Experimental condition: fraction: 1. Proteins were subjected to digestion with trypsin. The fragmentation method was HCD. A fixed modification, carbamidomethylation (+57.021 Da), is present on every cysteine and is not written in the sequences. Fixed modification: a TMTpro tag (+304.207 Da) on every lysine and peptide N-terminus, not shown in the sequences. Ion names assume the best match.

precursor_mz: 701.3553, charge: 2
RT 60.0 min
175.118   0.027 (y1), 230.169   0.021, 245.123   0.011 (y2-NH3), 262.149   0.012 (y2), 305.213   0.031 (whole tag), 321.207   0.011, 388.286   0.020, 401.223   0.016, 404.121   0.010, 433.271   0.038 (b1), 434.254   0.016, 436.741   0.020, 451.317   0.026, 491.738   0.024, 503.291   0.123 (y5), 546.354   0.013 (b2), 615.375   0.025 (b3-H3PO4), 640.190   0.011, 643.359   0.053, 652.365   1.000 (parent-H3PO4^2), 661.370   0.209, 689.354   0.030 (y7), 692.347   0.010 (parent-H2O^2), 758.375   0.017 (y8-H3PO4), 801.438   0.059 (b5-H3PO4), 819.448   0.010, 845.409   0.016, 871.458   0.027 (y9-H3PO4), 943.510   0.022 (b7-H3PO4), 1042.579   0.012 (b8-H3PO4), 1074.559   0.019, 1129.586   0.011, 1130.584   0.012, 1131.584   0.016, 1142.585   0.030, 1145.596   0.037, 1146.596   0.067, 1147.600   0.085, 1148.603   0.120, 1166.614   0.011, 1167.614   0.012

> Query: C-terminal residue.
That is arginine (R).

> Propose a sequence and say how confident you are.
QLS(ph)ADAAVSR, 0.99

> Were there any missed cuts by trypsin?
Zero.

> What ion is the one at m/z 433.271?
m/z 433.271 is assigned as b1, that is, the first residue (Q), charge 1+.

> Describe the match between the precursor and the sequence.
-1.8 ppm, based on a calculated m/z of 701.3566.

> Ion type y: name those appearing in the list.
y1, y2, y5 and y7.